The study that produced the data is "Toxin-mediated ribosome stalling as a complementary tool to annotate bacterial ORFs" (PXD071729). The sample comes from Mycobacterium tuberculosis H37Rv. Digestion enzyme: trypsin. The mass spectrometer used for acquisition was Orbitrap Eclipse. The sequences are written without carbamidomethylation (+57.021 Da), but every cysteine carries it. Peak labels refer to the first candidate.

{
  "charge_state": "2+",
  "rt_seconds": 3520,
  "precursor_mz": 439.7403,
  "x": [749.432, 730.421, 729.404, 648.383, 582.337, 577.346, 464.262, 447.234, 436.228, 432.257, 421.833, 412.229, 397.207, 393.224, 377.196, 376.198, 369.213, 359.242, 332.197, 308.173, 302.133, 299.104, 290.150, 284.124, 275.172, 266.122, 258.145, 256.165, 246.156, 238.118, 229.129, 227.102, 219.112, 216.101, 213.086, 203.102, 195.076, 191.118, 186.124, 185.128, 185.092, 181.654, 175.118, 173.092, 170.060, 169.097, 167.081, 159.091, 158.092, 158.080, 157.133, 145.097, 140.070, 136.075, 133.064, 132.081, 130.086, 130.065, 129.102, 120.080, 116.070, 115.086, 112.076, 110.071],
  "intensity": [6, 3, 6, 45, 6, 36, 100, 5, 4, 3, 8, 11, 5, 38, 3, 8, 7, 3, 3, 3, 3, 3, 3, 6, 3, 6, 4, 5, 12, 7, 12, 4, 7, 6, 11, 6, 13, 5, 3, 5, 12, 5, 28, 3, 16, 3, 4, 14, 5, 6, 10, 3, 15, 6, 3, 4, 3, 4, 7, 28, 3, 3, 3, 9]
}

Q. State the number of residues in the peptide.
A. Residue count: 8.

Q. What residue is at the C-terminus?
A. R, that is, arginine.

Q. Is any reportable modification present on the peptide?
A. No reportable modification.

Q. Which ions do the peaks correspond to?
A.
| m/z | ion |
|---|---|
| 120.080 | F immonium |
| 145.097 | int. TA-CO |
| 157.133 | int. AL-CO |
| 158.092 | y1-NH3 |
| 173.092 | int. TA |
| 175.118 | y1 |
| 185.128 | int. AL |
| 191.118 | int. AF-CO |
| 203.102 | a2 |
| 213.086 | b2-H2O |
| 219.112 | int. AF |
| 229.129 | y2-NH3 |
| 246.156 | y2 |
| 256.165 | int. ALA |
| 284.124 | b3-H2O |
| 290.150 | int. AFA |
| 302.133 | b3 |
| 332.197 | int. LAF |
| 376.198 | y3-NH3 |
| 393.224 | y3 |
| 397.207 | b4-H2O |
| 447.234 | y4-NH3 |
| 464.262 | y4 |
| 577.346 | y5 |
| 648.383 | y6 |
| 749.432 | y7 |

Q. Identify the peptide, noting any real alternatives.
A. ETALAFAR
Conf.: 99%